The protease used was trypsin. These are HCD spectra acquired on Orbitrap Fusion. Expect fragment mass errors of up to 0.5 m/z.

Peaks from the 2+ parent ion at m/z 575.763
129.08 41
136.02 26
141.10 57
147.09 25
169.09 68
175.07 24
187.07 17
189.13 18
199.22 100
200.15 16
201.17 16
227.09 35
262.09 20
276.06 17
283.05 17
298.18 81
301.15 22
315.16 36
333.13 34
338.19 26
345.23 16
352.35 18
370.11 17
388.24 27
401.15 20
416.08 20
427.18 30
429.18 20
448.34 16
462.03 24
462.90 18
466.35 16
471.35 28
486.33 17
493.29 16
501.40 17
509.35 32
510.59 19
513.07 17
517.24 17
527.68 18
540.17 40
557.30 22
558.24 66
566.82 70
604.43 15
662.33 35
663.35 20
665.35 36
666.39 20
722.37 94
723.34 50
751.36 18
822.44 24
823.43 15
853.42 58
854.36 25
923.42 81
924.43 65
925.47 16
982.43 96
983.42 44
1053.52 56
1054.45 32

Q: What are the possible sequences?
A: PAEMGPTEYR, very high, 99%

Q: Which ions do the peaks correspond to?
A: y_1 (175.07); y_2 (338.19); y_5 (665.35); y_5^2 (333.13); y_6 (722.37); y_7 (853.42); y_7^2 (427.18); y_8 (982.43); y_9 (1053.52); b_2 (169.09); b_3 (298.18); b_4 (429.18); b_5 (486.33); a_2 (141.10); a_4 (401.15); parent-H2O^2 (566.82); immonium Y (136.02); y_5 iso1 (666.39); y_6 iso1 (723.34); y_7 iso1 (854.36); y_8 iso1 (983.42); y_9 iso1 (1054.45)